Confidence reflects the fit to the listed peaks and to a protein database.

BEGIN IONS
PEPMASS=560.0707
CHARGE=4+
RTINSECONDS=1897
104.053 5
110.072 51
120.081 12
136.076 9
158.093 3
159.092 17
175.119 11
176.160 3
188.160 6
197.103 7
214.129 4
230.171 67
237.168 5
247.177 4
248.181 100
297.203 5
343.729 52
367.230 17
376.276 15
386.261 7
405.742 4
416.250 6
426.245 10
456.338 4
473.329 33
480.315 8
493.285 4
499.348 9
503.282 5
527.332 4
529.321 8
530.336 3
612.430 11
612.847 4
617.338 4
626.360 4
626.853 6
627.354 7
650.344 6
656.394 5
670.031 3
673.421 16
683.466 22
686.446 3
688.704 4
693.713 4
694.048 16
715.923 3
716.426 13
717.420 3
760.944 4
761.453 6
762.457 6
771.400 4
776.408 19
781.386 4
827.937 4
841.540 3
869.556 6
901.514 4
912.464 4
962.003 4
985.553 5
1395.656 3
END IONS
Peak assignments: 376.28: y1; 473.33: y2; 237.17: y2^2; 686.45: y4; 343.73: y4^2; 985.55: y7; 493.29: y7^2; 416.25: b1; 503.28: b2; 650.34: b3; 781.39: b4; 626.85: b6^2; 776.41: b9^2; 656.39: int NK[TMT6plex]PS; 104.05: M immonium; 120.08: F immonium; 159.09: W immonium; 230.17: cleaved tag; 627.35: b6^2 iso1
Top candidate: [TMT6plex]-WSFMNK[TMT6plex]PSDGRPK[TMT6plex] (fairly high, 90%)
Chemical formula: C93[13C]12H164N23[15N]3O25S
Calculated mass: 2236.2395 Da
Bond coverage: 8 of 12
From protein: NADH dehydrogenase [ubiquinone] flavoprotein 1, mitochondrial (NDUFV1, P49821)
Location: 99-111
Taxon: Homo sapiens
Observed mass: 2236.254 Da

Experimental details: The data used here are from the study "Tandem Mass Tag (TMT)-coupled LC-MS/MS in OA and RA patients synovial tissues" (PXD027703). The sample material stems from Homo sapiens. Experimental condition: run type: fraction series; material: synovial tissue; mixed groups: rheumatoid arthritis pools and osteoarthritis pools; extract: high pH reversed-phase peptide fraction. Proteolytic enzyme: trypsin. Spectra were acquired by HCD fragmentation; the instrument was Q Exactive.